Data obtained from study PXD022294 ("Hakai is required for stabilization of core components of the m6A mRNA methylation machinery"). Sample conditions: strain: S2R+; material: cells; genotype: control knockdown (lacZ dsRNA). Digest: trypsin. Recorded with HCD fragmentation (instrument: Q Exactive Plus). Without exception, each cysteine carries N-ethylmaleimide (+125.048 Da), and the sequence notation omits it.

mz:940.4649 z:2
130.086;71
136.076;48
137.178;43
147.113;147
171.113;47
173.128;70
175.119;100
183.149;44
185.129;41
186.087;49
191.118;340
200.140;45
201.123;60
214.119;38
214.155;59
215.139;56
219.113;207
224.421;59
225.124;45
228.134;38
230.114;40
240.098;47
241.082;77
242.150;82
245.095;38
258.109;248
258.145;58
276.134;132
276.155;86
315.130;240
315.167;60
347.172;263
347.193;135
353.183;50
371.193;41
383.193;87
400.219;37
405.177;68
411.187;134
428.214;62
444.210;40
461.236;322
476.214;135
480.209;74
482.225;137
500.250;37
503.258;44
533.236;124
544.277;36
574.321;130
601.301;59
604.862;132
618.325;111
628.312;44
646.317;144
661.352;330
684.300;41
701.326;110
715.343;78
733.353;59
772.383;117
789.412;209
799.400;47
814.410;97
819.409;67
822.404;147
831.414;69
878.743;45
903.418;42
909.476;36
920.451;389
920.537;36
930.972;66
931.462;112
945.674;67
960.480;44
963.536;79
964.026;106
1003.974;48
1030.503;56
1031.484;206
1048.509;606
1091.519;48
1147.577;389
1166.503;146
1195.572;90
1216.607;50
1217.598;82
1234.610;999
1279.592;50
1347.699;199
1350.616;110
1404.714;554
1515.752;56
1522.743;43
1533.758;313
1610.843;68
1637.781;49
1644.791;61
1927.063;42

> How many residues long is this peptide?
The peptide has 17 residues.

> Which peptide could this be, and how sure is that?
AFQEGLSVQMQSLNAEK, 0.99

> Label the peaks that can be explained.
130.086 is y1-NH3, 147.113 is y1, 171.113 is int(GL), 173.128 is int(LS-CO), 186.087 is int(NA), 191.118 is a2, 200.140 is int(VQ-CO), 201.123 is int(LS), 219.113 is b2, 228.134 is int(VQ), 230.114 is int(QE-CO), 240.098 is int(QE-H2O), 258.109 is int(QE), 258.145 is y2-H2O, 276.134 is int(FQ), 276.155 is y2, 315.130 is int(QEG), 315.167 is int(SVQ), 347.172 is b3, 347.193 is y3, 405.177 is int(FQE), 428.214 is int(QEGL), 444.210 is y4-NH3, 461.236 is y4, 476.214 is b4, 533.236 is b5, 574.321 is y5, 618.325 is a6, 628.312 is b6-H2O, 646.317 is b6, 661.352 is y6, 715.343 is b7-H2O, 733.353 is b7, 772.383 is y7-NH3, 789.412 is y7, 814.410 is b8-H2O, 822.404 is y15-H2O^2, 831.414 is y15^2, 903.418 is y8-NH3, 920.451 is y8, 931.462 is parent-H2O^2, 960.480 is b9, 1030.503 is y9-H2O, 1031.484 is y9-NH3, 1048.509 is y9, 1091.519 is b10, 1147.577 is y10, 1216.607 is y11-H2O, 1234.610 is y11, 1347.699 is y12, 1404.714 is y13, 1644.791 is y15-NH3